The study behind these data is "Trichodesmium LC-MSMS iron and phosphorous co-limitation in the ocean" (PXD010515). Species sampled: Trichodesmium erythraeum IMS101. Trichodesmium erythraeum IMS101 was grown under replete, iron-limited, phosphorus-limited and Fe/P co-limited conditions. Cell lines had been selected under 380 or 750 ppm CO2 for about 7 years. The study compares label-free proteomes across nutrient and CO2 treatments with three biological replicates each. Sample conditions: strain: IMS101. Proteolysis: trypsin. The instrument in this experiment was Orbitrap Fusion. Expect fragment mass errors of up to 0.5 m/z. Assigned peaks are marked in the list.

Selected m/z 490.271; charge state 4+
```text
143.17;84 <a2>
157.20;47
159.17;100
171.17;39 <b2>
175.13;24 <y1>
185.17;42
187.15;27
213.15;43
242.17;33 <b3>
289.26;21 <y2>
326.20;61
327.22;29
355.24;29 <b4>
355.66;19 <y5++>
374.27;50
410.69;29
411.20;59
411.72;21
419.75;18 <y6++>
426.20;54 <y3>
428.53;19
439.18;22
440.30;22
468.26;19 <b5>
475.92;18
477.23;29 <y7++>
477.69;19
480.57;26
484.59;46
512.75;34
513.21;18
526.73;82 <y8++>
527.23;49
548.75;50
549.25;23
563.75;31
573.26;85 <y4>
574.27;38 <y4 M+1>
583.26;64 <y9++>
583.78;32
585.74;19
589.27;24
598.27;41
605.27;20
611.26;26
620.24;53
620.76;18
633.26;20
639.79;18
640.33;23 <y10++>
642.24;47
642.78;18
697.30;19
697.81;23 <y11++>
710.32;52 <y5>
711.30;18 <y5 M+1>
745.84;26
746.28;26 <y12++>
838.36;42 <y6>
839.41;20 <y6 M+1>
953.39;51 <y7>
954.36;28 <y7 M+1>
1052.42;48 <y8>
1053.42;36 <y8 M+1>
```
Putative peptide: GLAILPDLIVDQHFHNR
Confidence: secure
Modifications: none
Calculated monoisotopic mass: 1957.0534 Da
Matched intensity: 44%
Backbone bonds with an ion: 15 of 16